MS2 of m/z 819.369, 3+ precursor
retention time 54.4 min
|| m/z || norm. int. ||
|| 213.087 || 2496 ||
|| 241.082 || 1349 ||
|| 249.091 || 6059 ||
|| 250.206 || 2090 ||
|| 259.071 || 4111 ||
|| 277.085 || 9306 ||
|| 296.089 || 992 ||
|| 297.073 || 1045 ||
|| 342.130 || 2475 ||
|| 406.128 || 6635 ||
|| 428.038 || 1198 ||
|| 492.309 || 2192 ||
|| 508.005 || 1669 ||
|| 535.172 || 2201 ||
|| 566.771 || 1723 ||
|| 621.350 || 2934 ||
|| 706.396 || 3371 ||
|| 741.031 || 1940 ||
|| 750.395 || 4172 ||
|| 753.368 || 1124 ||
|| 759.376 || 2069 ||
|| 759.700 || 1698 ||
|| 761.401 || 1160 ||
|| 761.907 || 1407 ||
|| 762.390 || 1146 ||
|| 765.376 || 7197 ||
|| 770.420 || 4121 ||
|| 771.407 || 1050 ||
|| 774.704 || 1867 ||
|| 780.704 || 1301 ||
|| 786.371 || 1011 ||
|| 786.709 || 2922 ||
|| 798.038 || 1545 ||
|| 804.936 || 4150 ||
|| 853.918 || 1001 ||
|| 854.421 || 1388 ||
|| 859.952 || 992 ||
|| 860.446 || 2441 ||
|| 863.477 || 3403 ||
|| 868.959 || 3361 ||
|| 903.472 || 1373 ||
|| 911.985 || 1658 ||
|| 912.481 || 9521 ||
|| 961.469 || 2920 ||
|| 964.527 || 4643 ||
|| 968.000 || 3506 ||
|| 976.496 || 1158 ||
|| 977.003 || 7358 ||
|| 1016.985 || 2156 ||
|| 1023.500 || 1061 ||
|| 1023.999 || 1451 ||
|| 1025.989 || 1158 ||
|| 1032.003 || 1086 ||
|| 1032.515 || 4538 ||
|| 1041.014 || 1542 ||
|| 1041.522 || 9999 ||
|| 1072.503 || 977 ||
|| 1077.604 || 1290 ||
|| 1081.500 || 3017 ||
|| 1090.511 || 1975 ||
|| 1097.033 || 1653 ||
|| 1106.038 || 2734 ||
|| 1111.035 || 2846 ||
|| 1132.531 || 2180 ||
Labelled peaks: 213.09 -> b2-CH4SO, 249.09 -> a2, 250.21 -> y2, 259.07 -> b2-H2O, 277.09 -> b2, 342.13 -> b3-CH4SO, 406.13 -> b3, 492.31 -> y4, 535.17 -> b4, 621.35 -> y5, 706.40 -> y12^2, 750.40 -> y6, 761.91 -> y13-NH3^2, 770.42 -> y13^2, 786.71 -> precursor-H3PO4^3, 798.04 -> precursor-CH4SO^3, 804.94 -> y14-H3PO4^2, 853.92 -> y14^2, 854.42 -> y14^2 isotope, 863.48 -> y7, 868.96 -> y15-H3PO4^2, 912.48 -> y16-H3PO4^2, 961.47 -> y16^2, 964.53 -> y8, 977.00 -> y17-H3PO4^2, 1016.99 -> y17-H2O^2, 1025.99 -> y17^2, 1041.52 -> y18-H3PO4^2, 1077.60 -> y9, 1081.50 -> y18-H2O^2, 1090.51 -> y18^2, 1106.04 -> y19-H3PO4^2
Possible identities: {"M(+15.99)EEESQS(+79.97)QGR(+6.02)DLTLEENQVK(+4.03)": "99%"}
Mods: oxidation on M1, phosphorylation on S7, a heavy SILAC label on R10 and a SILAC label on K20; Formula: C88[13C]6H153[2H]4N28O44PS; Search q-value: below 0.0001; From protein: Structural maintenance of chromosomes protein 1A (SMC1A, Q14683); Position in protein: 354-373; Measured neutral mass: 2455.085 Da; Residues the ladder does not order: M1-E2, S5-Q6, G9-D11, N17-Q18, V19-K20

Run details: The sample was taken from Homo sapiens. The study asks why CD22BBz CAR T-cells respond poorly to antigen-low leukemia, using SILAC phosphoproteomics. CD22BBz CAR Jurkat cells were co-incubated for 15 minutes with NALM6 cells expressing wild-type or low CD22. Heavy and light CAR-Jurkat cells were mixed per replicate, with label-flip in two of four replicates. Conditions of this sample: strain: Jurkat (CD22BBz CAR clone) co-incubated with NALM6; material: cells; time: 15 min co-incubation; extract: phosphopeptides (TiO2 and Fe-NTA enrichment); fraction: high pH fraction 5. The protease here was trypsin. Fragmentation by HCD; spectra measured on Q Exactive HF-X.